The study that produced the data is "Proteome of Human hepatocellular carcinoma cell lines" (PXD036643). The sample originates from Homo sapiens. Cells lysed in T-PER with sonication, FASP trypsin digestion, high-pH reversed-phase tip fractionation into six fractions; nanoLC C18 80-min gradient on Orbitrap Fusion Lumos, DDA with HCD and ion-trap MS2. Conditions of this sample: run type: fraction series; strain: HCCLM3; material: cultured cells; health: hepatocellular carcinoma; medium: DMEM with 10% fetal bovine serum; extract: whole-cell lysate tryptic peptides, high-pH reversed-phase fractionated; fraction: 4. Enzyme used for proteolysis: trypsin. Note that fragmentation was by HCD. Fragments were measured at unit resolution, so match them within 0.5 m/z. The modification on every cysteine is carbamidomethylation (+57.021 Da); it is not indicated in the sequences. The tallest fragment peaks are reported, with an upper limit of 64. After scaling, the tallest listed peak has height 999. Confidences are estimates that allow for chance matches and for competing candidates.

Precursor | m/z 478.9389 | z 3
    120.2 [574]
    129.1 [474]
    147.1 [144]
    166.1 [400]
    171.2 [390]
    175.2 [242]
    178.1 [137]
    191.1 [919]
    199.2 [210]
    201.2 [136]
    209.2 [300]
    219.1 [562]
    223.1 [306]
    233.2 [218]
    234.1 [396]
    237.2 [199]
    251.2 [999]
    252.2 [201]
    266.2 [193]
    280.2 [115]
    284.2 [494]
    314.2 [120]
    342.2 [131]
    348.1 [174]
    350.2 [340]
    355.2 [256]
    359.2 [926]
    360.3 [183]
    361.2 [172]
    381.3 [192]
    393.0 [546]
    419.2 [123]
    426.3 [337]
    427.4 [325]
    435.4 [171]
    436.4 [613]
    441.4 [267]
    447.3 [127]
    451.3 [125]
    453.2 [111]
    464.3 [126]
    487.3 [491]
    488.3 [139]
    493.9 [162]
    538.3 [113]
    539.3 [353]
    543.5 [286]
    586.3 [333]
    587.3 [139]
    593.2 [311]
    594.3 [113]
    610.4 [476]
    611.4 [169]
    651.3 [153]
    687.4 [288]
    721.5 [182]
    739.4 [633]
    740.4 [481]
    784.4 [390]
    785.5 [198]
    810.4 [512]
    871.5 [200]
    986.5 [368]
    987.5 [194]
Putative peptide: LHVVDSPTVKPSR - secure, 99%
Formula: C63H107N19O19
Theoretical neutral mass: 1433.7991 Da
Error: -2.9 ppm
Intensity explained: 42%
Bond coverage: 11 of 12
Protein: eEF1A lysine and N-terminal methyltransferase (METTL13, Q8N6R0)
Protein positions: 284-296
Taxon: Homo sapiens
Neutral mass: 1433.795 Da
Termini: one end was not made by the enzyme
Residues the ladder does not order: P11-S12
Marked peaks: 175.2 (y1), 359.2 (y3), 487.3 (y4), 586.3 (y5), 687.4 (y6), 784.4 (y7), 393.0 (y7++), 871.5 (y8), 436.4 (y8++), 986.5 (y9), 493.9 (y9++), 543.5 (y10++), 593.2 (y11++), 441.4 (y12+++), 251.2 (b2), 350.2 (b3), 651.3 (b6), 342.2 (y3-NH3), 233.2 (b2-H2O), 223.1 (a2), 360.3 (y3 iso1), 488.3 (y4 iso1), 785.5 (y7 iso1), 987.5 (y9 iso1)